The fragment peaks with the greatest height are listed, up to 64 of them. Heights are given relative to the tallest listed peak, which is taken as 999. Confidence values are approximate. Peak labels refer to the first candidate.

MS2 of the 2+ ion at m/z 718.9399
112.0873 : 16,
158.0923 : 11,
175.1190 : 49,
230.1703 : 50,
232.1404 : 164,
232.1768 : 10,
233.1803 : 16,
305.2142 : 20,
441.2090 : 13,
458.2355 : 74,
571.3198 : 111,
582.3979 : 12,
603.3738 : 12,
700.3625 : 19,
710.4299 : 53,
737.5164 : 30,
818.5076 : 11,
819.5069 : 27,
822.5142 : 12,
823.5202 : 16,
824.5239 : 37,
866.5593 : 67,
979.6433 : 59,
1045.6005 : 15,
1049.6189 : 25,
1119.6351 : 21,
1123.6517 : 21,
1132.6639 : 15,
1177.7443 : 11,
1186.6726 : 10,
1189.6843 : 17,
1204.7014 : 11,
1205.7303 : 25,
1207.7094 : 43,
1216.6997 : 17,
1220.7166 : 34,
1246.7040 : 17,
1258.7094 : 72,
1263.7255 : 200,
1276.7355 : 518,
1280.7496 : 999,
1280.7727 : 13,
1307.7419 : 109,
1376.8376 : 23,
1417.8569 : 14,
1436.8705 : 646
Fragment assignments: 112.0873 Imm-R-NH3, 158.0923 y1-NH3, 175.1190 y1, 232.1404 y2, 305.2142 whole tag, 441.2090 y4-NH3, 458.2355 y4, 571.3198 y5, 603.3738 b5++, 700.3625 y6, 710.4299 parent-NH3++, 737.5164 b1, 866.5593 b2, 979.6433 b3, 1177.7443 a5, 1205.7303 b5, 1436.8705 parent
Proposed peptide: [+304.2071]-K[+304.2071]ELPEGR 99%
Theoretical neutral mass: 1435.8644 Da
Protein's organism: Python bivittatus
Order not fixed by the main ion series: P4-E5

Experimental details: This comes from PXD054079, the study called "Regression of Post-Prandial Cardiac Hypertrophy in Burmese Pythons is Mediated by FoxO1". Sampled organism(s): Python bivittatus. The sample: material: heart ventricle tissue; mixed: pooled feeding timepoints (TMT multiplex). Proteolytic enzyme: trypsin. The data come from Q Exactive HF-X. Where isotope peaks gave a fragment's charge, it was converted to its singly charged m/z.